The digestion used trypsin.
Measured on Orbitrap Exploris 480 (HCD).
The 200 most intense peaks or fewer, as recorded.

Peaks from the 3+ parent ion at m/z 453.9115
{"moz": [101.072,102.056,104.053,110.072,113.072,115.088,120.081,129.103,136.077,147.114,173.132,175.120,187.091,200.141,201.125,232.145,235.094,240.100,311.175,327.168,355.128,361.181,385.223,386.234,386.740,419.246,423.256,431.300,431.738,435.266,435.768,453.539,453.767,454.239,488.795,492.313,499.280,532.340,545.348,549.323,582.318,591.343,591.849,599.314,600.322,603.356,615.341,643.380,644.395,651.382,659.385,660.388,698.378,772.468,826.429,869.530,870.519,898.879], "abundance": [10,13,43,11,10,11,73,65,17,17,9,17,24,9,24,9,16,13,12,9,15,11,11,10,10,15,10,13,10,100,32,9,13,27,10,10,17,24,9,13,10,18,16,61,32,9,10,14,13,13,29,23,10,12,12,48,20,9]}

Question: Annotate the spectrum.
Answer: y1 175.120, y3 361.181, y6 659.385, y7 772.468, y8 869.530, y8++ 435.266, y10++ 549.323, a2 235.094, Imm-E 102.056, Imm-M 104.053, y8++ 13C 435.768, y6 13C 660.388

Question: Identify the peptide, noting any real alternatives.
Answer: MMDLPLGIKGER (prob. 0.99)

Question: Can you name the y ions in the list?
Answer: y1, y3, y6, y7, y8 and y10.

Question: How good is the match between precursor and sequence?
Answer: m/z (calc) = 453.9090; error = +5.6 ppm.